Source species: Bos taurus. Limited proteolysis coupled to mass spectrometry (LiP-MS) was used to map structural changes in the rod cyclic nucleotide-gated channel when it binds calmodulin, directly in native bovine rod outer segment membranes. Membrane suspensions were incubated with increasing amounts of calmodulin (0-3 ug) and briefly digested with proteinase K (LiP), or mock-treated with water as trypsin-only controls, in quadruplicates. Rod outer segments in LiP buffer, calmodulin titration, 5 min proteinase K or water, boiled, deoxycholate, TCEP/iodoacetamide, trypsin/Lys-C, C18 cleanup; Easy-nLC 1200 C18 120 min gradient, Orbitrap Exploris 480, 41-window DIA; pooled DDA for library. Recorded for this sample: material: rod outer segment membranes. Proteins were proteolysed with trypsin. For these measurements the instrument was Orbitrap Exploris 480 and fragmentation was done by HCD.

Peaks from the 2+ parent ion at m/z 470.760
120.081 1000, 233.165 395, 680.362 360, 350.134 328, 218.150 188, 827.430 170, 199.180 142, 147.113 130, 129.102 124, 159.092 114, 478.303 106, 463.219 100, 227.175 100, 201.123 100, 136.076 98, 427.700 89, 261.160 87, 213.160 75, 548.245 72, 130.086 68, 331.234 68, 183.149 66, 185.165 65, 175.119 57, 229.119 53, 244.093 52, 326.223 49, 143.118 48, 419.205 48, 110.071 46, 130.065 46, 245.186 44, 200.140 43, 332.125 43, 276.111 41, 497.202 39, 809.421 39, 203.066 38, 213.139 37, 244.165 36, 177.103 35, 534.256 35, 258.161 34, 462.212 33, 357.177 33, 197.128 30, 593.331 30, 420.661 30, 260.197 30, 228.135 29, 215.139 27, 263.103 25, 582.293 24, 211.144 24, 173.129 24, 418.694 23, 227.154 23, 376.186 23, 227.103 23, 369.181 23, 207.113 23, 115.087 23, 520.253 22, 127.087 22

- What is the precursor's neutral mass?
  939.505 Da, found by subtracting 1.00728 from the m/z and multiplying the difference by 2.

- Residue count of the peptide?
  Residue count: 8.

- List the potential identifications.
  LFSDFLAK
Conf.: 99%

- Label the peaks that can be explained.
  - y1, 147.11
- y2, 218.15
- y3, 331.23
- y4, 478.30
- y5, 593.33
- y6, 680.36
- y7, 827.43
- b2, 261.16
- b4, 463.22
- y1-H2O, 129.10
- y1-NH3, 130.09
- y2-H2O, 200.14
- y2-NH3, 201.12
- y7-H2O, 809.42
- a2, 233.17
- int SD, 203.07
- int DF, 263.10
- int FSD-H2O, 332.13
- int FSD, 350.13
- int DFL, 376.19
- int FSDF, 497.20
- imm F, 120.08

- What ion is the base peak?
  The peak at m/z 120.081 is assigned to imm F, which represents the immonium ion of phenylalanine.

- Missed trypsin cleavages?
  There are none.

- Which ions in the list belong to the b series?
  b2 and b4.

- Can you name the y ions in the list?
  y1, y2, y3, y4, y5, y6 and y7.